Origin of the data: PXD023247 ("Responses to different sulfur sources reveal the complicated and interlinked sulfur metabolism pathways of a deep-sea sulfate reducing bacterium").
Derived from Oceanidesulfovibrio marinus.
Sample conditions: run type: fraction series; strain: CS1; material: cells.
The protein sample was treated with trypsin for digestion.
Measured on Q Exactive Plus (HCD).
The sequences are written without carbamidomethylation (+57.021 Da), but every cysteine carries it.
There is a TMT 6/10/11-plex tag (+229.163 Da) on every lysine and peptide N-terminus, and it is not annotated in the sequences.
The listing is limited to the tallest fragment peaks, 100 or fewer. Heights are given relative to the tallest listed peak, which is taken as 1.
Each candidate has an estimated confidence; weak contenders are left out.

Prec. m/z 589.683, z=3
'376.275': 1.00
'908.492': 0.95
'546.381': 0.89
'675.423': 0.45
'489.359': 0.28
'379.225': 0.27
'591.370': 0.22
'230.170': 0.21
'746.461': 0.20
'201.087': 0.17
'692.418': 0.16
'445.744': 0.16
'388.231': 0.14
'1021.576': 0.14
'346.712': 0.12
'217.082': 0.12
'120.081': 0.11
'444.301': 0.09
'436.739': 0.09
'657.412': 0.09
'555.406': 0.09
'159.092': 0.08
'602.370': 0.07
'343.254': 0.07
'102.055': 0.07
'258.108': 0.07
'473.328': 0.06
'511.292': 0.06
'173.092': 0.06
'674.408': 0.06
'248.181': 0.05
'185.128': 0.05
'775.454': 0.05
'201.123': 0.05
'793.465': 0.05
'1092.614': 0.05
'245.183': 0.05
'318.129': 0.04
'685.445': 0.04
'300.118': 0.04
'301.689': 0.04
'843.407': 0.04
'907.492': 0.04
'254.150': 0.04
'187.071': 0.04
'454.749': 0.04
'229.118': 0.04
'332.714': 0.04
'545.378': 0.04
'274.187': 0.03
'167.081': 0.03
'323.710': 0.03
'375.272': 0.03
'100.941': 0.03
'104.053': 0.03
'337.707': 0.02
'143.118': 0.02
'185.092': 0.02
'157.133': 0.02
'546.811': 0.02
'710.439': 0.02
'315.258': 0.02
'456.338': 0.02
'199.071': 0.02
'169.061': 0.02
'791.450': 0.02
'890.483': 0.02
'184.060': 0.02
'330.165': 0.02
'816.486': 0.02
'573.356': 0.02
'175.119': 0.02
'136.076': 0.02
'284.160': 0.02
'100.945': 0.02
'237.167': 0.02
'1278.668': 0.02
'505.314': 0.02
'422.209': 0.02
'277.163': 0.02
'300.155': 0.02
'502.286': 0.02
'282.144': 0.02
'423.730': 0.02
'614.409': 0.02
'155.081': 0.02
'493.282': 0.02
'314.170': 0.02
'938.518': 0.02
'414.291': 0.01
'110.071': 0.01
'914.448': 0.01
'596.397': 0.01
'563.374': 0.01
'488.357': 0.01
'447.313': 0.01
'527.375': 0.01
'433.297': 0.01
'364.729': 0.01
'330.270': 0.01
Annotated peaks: {"immonium E": 102.06, "immonium F": 120.08, "int LA-CO": 157.13, "int EG-H2O": 169.06, "int AE-CO": 173.09, "int LA": 185.13, "int EG": 187.07, "int TD-H2O": 199.07, "int AE": 201.09, "int DL-CO": 201.12, "int TD": 217.08, "int DL": 229.12, "whole tag": 230.17, "y2++": 245.18, "int AEG": 258.11, "int TTD-H2O": 300.12, "int DLA": 300.16, "int LAE": 314.17, "a1+": 315.26, "int TTD": 318.13, "int TDL": 330.17, "b1+": 343.25, "y5-H2O++": 364.73, "y1+": 376.28, "b2+": 444.30, "y2+": 489.36, "y3+": 546.38, "a3+": 563.37, "b3-H2O+": 573.36, "b3+": 591.37, "y4-H2O+": 657.41, "b4-H2O+": 674.41, "y4+": 675.42, "b4+": 692.42, "y5+": 746.46, "b5-H2O+": 775.45, "b5+": 793.47, "b6-H2O+": 890.48, "b6+": 908.49, "b7+": 1021.58, "b8+": 1092.61, "b10+": 1278.67}
Rank 1: LTFTTDLAEGLK
Match confidence: very high
Molecular formula: C75[13C]8H137N15[15N]2O24; Monoisotopic mass: 1766.0231 Da; Backbone bonds with an ion: 11 of 11; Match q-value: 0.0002; Taxon: Oceanidesulfovibrio marinus; Neutral mass: 1766.027 Da; Residues whose order the peaks leave open: none